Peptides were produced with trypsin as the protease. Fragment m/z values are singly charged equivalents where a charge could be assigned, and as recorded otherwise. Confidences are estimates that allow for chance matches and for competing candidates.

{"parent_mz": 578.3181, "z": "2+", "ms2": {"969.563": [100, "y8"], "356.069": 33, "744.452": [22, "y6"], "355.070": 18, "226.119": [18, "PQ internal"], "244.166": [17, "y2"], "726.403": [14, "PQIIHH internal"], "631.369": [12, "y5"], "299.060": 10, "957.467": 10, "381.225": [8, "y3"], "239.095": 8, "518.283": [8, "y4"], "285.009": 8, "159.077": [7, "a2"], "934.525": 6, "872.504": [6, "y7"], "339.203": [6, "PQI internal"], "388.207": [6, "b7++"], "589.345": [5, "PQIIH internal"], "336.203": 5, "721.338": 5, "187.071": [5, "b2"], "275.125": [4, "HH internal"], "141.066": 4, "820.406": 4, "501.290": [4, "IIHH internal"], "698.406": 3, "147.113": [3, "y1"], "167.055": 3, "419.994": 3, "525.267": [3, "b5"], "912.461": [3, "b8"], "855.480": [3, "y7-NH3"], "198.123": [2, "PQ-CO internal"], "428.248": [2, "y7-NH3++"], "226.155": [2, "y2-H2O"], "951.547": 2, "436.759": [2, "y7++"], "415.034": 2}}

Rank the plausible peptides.
GEPQIIHHPK
Chance of being right: 0.99

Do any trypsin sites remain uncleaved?
No, none.

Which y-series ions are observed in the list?
y1, y2, y3, y4, y5, y6, y7 and y8.

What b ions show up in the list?
b2, b5, b7 and b8.

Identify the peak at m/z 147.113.
The m/z 147.113 peak is y1, meaning the last residue (K), charge 1+.